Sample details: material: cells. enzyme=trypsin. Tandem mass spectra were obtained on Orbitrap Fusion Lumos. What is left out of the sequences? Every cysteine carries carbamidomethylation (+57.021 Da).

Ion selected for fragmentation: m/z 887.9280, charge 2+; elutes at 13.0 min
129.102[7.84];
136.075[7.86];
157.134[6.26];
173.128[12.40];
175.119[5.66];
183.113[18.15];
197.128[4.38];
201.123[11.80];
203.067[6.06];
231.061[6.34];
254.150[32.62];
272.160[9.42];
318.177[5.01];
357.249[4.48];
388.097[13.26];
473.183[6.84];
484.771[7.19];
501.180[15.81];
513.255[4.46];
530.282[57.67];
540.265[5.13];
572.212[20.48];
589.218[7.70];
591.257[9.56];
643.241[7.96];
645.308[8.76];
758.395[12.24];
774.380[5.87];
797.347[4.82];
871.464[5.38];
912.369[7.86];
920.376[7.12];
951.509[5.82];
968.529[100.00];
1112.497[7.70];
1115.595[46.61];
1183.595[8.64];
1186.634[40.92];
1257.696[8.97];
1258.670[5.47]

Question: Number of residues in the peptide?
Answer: Number of residues: 16.

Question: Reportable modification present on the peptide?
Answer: No, none.

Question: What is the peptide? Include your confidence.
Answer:
- DSSNNAAFPILDHFAR: 99%

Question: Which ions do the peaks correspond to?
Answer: {"175.119": "y1", "203.067": "b2", "484.771": "y8^2", "513.255": "y4-17", "530.282": "y4", "589.218": "b6", "643.241": "b7-17", "645.308": "y5", "758.395": "y6", "871.464": "y7", "951.509": "y8-17", "968.529": "y8", "1115.595": "y9", "1186.634": "y10", "1257.696": "y11"}

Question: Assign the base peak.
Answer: That peak, m/z 968.529, is y8: the last 8 residues (PILDHFAR), charge 1+.

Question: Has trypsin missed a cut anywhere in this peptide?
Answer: None were missed.

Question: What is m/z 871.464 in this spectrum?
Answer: You are looking at y7 at m/z 871.464, which corresponds to the last 7 residues (ILDHFAR), charge 1+.

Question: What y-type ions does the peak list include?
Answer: y1, y4, y5, y6, y7, y8, y9, y10 and y11.